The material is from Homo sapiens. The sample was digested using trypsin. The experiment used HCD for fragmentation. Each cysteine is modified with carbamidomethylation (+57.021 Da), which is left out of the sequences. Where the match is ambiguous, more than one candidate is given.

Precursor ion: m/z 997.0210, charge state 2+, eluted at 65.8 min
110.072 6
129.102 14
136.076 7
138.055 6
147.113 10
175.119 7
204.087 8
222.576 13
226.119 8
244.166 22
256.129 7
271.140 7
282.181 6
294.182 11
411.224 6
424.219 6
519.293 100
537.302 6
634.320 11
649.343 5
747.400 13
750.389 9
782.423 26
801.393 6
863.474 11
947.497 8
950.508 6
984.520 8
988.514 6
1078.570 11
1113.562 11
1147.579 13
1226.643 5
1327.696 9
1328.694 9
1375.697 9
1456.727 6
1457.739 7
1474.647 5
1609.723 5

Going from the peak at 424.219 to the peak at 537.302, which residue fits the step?
The distance between the peaks is 113.083, which fits the residue mass of leucine or isoleucine (L/I), 113.084.

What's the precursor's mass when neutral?
M = (m/z − 1.00728) × 2 = 1992.027 Da.

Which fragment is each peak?
147.113	y1
244.166	y2
782.423	y8
984.520	y10
1113.562	y11
1226.643	y12
1327.696	y13
1456.727	y14
256.129	b3
424.219	b5
537.302	b6
129.102	y1-H2O
519.293	b6-H2O
988.514	precursor-NH3^2+
282.181	internal PAL
411.224	internal PALE
1328.694	y13 isotope
1457.739	y14 isotope

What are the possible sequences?
PGTPALETLETTPPAMAAPK
Match probability: 0.99

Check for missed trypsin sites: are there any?
It has none.

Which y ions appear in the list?
y1, y2, y8, y10, y11, y12, y13 and y14.